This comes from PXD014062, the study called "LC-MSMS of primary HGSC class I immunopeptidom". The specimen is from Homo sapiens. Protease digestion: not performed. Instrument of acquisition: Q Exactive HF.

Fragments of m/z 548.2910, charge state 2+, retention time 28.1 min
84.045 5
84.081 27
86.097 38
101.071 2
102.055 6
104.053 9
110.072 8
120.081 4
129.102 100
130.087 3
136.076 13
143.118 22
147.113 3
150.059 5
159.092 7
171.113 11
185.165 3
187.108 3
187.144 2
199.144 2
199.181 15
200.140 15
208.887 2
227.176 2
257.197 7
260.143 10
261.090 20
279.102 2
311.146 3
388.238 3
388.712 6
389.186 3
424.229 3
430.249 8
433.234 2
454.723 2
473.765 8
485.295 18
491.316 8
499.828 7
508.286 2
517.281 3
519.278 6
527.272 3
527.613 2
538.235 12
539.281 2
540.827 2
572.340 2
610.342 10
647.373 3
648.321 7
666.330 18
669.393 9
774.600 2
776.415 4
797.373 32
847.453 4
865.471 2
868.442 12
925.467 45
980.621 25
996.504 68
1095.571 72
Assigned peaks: 150.059 y1 +M, 279.102 y2 +E, 538.235 y4 +KM, 666.330 y5 +K, 797.373 y6 +M, 925.467 y7 +K, 996.504 y8 +A, 171.113 b2 +VA, 430.249 b4 +KM, 473.765 b8^2+, 261.090 y2-H2O, 648.321 y5-H2O, 454.723 y7-NH3^2+, 143.118 a2, 539.281 p-H2O^2+, 1095.571 p, 388.238 internal KMK, 389.186 internal KME, 517.281 internal KKME, 519.278 internal MKKM, 84.045 immonium E-H2O, 84.081 immonium K-NH3, 102.055 immonium E, 104.053 immonium M
Shortlist:
1. VAKMKKMEM [99%]
Modified residues: none | Precursor mass error: +2.2 ppm | Matched intensity: 52% | Backbone bonds with an ion: 7 of 8 | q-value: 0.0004 | Neutral mass: 1094.567 Da